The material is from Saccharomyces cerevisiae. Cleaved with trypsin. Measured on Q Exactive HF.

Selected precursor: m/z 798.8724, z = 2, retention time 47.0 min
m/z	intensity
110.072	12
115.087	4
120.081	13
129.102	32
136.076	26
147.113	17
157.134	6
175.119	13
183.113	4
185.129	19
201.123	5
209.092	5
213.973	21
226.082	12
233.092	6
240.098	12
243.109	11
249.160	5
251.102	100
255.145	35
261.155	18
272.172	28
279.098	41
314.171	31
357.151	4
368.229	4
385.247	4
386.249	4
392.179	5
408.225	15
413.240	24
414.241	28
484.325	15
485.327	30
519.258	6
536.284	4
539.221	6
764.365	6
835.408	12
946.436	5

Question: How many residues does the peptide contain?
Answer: It contains 13 residues.

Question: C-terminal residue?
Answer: K = lysine.

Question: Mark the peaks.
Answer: 147.113 y1+ +K, 261.155 y2+ +N, 408.225 y3+ +F, 536.284 y4+ +Q, 764.365 y6+ +NN, 835.408 y7+ +A, 279.098 b2+ +DY, 392.179 b3+ +L, 129.102 y1-H2O+, 519.258 y4-NH3+, 946.436 y8-NH3+, 251.102 a2+, 243.109 int NQ, 357.151 int NNQ, 120.081 immonium F, 136.076 immonium Y

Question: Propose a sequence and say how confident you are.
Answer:
1. DYLNQQANNQFNK	99%

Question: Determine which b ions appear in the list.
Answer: b2 and b3.